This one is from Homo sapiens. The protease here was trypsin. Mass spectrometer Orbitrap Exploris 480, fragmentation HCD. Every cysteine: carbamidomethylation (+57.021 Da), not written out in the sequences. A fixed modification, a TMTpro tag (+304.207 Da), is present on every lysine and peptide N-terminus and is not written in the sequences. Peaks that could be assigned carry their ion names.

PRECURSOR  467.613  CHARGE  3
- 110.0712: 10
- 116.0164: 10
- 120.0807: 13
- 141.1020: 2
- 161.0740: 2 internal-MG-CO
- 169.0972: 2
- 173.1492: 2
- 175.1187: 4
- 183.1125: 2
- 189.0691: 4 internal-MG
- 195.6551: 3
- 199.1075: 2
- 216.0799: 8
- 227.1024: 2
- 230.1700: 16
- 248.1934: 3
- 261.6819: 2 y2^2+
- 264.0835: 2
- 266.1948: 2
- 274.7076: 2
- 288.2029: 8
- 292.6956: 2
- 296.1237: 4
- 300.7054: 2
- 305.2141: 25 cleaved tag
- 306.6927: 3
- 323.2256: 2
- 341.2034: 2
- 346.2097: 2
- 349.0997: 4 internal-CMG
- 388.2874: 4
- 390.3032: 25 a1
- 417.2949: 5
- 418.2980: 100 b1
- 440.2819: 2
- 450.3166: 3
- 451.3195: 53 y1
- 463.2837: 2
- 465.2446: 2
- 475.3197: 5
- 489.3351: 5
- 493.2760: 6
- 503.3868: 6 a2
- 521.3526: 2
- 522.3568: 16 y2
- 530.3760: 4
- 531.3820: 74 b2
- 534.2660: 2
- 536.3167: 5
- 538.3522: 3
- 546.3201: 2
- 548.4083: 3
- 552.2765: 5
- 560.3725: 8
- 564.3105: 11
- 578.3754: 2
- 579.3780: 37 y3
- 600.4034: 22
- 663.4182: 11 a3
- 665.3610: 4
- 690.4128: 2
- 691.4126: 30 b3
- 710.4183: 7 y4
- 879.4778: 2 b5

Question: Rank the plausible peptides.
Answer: IICMGAK (99%)